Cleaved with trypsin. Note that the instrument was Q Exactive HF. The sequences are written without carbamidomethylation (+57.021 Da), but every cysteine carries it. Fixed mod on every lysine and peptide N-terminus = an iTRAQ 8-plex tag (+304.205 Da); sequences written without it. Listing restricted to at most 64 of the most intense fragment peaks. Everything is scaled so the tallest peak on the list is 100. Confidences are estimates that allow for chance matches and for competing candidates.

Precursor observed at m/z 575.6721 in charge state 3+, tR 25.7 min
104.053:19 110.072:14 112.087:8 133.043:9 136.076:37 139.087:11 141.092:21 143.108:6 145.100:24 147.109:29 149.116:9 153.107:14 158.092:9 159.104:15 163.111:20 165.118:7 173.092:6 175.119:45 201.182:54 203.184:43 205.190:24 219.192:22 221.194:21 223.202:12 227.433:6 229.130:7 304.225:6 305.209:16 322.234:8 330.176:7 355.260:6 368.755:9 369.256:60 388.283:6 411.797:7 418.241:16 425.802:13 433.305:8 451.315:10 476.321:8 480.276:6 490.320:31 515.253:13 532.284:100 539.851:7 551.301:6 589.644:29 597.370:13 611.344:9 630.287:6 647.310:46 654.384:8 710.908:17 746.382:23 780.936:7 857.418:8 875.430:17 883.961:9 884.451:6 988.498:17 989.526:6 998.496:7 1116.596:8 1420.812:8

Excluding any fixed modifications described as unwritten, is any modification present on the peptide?
Yes, it has deamidation on N5.

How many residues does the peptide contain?
The peptide is 10 residues long.

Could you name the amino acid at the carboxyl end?
R, that is, arginine.

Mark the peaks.
175.119,y1
418.241,y4
532.284,y5
647.310,y6
746.382,y7
875.430,y8
988.498,y9
369.256,b1 2+
425.802,b2 2+
490.320,b3 2+
539.851,b4 2+
597.370,b5 2+
654.384,b6 2+
158.092,y1-NH3
229.130,y2-NH3
330.176,y3-NH3
515.253,y5-NH3
630.287,y6-NH3
857.418,y8-H2O
173.092,internal AT
112.087,imm R-NH3

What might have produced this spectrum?
KIEVN(deam)NATAR
Certainty: confident, 99%
Close rivals: -